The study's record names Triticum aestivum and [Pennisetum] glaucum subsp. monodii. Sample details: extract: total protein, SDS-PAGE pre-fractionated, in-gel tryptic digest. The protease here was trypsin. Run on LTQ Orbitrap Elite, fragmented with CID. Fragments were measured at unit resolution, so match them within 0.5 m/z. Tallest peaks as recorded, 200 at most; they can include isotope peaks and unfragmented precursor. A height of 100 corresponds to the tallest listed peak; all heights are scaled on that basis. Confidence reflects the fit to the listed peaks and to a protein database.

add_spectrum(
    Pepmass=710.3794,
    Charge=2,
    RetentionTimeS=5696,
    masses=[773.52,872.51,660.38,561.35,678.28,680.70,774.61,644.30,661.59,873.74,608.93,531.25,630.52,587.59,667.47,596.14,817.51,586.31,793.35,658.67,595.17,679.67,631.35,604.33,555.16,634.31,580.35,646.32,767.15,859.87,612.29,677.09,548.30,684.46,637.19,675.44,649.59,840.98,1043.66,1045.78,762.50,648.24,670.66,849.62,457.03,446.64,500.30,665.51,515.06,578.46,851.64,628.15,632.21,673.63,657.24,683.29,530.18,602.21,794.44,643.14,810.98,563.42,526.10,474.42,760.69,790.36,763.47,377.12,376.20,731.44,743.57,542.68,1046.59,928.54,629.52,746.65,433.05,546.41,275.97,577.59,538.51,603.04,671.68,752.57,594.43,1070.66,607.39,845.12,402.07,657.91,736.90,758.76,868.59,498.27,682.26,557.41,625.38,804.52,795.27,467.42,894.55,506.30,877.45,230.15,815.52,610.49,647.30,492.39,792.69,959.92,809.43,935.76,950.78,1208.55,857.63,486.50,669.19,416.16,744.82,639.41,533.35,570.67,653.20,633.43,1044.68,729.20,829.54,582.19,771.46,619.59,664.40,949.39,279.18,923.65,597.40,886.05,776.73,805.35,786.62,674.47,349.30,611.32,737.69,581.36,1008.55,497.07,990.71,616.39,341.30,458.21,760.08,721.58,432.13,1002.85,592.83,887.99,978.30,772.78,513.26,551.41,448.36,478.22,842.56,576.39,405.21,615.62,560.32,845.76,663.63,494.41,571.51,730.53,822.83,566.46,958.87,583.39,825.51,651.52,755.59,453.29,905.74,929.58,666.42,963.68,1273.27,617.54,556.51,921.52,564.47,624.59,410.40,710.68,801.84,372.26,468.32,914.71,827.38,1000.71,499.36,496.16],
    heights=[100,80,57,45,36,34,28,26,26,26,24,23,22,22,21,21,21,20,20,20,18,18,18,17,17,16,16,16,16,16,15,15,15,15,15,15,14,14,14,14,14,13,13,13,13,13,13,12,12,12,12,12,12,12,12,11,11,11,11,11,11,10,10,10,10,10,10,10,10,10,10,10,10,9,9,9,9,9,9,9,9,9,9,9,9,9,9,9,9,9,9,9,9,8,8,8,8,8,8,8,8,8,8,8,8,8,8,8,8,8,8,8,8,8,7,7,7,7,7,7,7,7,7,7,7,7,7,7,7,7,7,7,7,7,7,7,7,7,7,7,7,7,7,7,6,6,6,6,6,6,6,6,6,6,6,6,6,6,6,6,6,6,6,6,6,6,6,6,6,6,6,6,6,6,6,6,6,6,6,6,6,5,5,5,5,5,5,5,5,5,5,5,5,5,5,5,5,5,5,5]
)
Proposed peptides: {"DGGFK(+43.01)VIVDAVEK": "strong, 90%"}
PTMs: carbamylation on K5
Formula: C63H102N16O21
Precursor mass error: +2.6 ppm
Matched intensity: 18%
Neutral mass: 1418.744 Da
Residues whose order the peaks leave open: D1-G3, D9-K13
Assigned peaks: b3 230.15, b4 377.12, b5-H2O 530.18, b5-NH3 531.25, b5 548.30, y5 561.35, y6 660.38, y7 773.52, y7 M+1 774.61, b8-NH3 842.56, y8 872.51, y9 1043.66, y9 M+1 1044.68